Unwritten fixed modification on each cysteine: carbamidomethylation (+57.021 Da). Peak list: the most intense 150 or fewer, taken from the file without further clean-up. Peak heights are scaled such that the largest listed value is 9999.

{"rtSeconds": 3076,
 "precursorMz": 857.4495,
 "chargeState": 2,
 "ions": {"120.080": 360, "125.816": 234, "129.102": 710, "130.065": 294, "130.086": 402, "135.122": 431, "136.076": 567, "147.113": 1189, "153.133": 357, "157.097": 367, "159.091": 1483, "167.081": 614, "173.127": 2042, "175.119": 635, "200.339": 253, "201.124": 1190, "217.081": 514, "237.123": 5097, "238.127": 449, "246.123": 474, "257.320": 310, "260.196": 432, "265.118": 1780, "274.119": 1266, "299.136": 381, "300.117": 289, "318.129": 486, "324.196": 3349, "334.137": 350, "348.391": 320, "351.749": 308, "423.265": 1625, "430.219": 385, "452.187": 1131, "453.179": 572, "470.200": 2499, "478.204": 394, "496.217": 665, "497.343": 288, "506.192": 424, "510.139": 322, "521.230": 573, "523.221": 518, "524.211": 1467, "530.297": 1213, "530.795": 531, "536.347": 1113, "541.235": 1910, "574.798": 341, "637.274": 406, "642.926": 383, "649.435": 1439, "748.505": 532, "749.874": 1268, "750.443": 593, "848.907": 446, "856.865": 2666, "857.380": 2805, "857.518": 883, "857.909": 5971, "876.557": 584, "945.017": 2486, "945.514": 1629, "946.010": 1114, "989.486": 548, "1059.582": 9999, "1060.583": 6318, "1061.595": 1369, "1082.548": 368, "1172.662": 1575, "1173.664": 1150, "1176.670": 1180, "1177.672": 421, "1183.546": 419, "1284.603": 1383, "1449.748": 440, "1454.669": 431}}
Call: TYSWDNAQVLLVGNK(+6.02)
Reliability: 0.70
Next best: TYSWDNAQVILVGNK(+6.02) (0.30)
These differ only by I and L, which have the same mass.
Precursor neutral mass: 1712.884 Da
Interpreted peaks for the leading candidate:
a2: 237.123
y3: 324.196
b2: 265.118
y4: 423.265
imm W: 159.091
y6: 649.435
y11: 1176.670
y5: 536.347
y8: 876.557
imm Y: 136.076
y7: 748.505
a2 13C: 238.127
y1-H2O: 135.122
y11 13C: 1177.672
y1: 153.133
b3-H2O: 334.137

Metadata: Species sampled: Mus musculus. The sample: medium: heavy lysine (13C6-lysine) diet. The proteins underwent trypsin digestion. Instrument and fragmentation method: Q Exactive, HCD.